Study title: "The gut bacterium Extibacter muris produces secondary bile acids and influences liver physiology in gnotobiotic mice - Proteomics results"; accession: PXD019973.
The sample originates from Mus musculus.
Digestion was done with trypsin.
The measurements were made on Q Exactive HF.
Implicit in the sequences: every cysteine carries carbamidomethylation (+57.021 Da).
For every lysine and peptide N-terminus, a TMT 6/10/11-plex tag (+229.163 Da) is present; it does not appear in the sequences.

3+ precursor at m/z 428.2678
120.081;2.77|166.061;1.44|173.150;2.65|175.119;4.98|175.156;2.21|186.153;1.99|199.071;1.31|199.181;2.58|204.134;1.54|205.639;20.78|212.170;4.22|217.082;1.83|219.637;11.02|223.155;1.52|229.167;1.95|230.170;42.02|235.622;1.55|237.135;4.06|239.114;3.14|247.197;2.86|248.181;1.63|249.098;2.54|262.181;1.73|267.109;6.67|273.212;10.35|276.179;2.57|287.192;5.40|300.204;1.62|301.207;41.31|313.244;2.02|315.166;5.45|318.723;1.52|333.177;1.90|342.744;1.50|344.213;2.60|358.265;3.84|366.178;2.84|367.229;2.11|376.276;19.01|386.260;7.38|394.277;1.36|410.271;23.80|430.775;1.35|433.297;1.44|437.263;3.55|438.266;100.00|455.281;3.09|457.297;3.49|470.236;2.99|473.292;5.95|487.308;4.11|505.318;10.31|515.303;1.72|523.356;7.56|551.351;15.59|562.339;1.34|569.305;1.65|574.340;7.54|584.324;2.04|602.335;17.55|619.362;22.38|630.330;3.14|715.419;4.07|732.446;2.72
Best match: AHLINEK 0.99
Elemental formula: C52[13C]8H101N13[15N]2O15
Monoisotopic mass: 1281.7811 Da
Error: +0.4 ppm
Matched intensity: 69%
Cleavages seen: 6 of 6
Neutral mass: 1281.782 Da
Order not shown by the fragments: none
Fragment annotation: 376.276 [y1]; 505.318 [y2]; 619.362 [y3]; 732.446 [y4]; 301.207 [b1]; 438.266 [b2]; 219.637 [b2++]; 551.351 [b3]; 276.179 [b3++]; 358.265 [y1-H2O]; 487.308 [y2-H2O]; 602.335 [y3-NH3]; 715.419 [y4-NH3]; 273.212 [a1]; 410.271 [a2]; 523.356 [a3]; 230.170 [intact tag]